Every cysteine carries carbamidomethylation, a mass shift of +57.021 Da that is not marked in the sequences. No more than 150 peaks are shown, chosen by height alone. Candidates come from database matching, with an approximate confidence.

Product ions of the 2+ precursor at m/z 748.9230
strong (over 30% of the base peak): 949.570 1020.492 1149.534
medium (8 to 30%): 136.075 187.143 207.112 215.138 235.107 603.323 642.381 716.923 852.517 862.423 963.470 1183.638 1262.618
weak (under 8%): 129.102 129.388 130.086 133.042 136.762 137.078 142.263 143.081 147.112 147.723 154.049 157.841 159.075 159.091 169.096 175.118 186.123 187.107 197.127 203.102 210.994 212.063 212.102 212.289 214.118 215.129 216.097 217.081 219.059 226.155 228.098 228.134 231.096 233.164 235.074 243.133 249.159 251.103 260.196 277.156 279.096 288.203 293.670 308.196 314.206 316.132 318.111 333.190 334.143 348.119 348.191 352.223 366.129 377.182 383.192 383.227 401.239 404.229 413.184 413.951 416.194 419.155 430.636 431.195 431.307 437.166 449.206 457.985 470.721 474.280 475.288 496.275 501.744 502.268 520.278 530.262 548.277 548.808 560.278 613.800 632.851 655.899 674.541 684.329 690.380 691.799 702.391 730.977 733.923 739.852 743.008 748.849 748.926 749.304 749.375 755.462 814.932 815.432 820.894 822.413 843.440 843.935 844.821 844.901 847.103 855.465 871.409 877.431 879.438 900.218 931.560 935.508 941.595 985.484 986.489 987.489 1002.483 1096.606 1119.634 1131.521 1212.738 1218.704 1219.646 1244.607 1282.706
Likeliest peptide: TLVSM[+15.9949]PPLPGLDLK
Confidence in the match: 99%
Other possibilities: none
Modifications: oxidation on M5
Theoretical neutral mass: 1495.8320 Da
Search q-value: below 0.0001
Taxon: Homo sapiens
Neutral mass: 1495.831 Da
Identified fragments:
129.102 y1-H2O
130.086 y1-NH3
147.112 y1
187.143 a2
197.127 b2-H2O
215.138 b2
260.196 y2
308.196 internal PPL
314.206 b3
316.132 internal VSM[+15.9949]-H2O
334.143 internal VSM[+15.9949]
383.192 internal PGLD
383.227 b4-H2O
401.239 b4
431.195 internal VSM[+15.9949]P
475.288 y9²⁺
496.275 internal PGLDL
520.278 a5
530.262 b5-H2O
548.277 b5
548.808 y10²⁺
632.851 y12-H2O²⁺
642.381 y6
716.923 p-CH4SO²⁺
748.926 p²⁺
755.462 y7
852.517 y8
855.465 b8
931.560 y9-H2O
949.570 y9
1096.606 y10
1119.634 y11-CH4SO
1183.638 y11
1218.704 y12-CH4SO
1219.646 b12-H2O
1282.706 y12
Probable co-eluting peptide: AYLEGTCVEWLR, charge 2, m/z 748.86; its peaks: y1 175.118, b2 235.107, y2 288.203, b3 348.191, y3 474.280, y4 603.323, y5 702.391, y6 862.423, y7 963.470, y8 1020.492, y9 1149.534, y10 1262.618

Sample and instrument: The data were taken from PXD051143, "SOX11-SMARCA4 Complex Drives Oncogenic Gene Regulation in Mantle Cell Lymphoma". The sample material stems from Homo sapiens. Conditions of this sample: strain: JVM2; material: nuclear protein extract; genotype: BioID2-SOX11 fusion; treatment: doxycycline 0.1 ug/mL and biotin 50 uM; time: 24 h; extract: streptavidin pull-down of biotinylated proteins. Enzymatic digestion was performed using trypsin. The spectra come from Orbitrap Fusion Lumos, and fragmentation was by HCD.